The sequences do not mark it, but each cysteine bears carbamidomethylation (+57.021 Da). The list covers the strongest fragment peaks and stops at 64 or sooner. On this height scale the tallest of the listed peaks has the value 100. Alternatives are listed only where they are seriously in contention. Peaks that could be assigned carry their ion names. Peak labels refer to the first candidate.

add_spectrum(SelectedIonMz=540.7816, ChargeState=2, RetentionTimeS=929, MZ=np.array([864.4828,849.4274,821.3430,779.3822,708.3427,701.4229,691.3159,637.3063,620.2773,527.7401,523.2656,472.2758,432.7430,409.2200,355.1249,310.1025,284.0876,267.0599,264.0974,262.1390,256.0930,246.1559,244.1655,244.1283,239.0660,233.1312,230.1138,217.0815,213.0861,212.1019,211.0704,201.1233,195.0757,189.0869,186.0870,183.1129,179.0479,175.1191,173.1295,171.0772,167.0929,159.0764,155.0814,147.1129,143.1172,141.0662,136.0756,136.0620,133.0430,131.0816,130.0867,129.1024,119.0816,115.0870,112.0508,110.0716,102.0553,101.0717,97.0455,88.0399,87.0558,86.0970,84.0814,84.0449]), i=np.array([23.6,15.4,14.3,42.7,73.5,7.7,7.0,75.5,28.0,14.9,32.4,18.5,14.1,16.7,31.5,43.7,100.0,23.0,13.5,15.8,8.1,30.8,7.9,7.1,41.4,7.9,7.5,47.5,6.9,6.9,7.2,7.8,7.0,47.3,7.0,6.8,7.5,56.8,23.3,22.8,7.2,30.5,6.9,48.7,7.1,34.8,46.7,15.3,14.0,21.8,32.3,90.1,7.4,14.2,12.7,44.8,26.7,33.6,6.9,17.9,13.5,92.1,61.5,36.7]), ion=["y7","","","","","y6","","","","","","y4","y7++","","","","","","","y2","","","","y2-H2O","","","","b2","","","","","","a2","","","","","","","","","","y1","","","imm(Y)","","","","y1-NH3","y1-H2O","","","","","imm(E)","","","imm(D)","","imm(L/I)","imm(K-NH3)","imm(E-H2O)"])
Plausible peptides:
1. SEYTKPIDK [near certain]
Formula: C48H77N11O17; Monoisotopic mass: 1079.5499 Da; Precursor error: -1.1 ppm; Matched intensity: 37%; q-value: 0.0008; Order not fixed by the main ion series: S1-E2, T4-K5, P6-I7

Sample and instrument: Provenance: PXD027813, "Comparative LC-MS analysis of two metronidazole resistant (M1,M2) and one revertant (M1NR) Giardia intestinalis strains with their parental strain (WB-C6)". The sample derives from Giardia lamblia ATCC 50803. Protease for the digest: trypsin. Recorded with HCD fragmentation (instrument: Q Exactive Plus).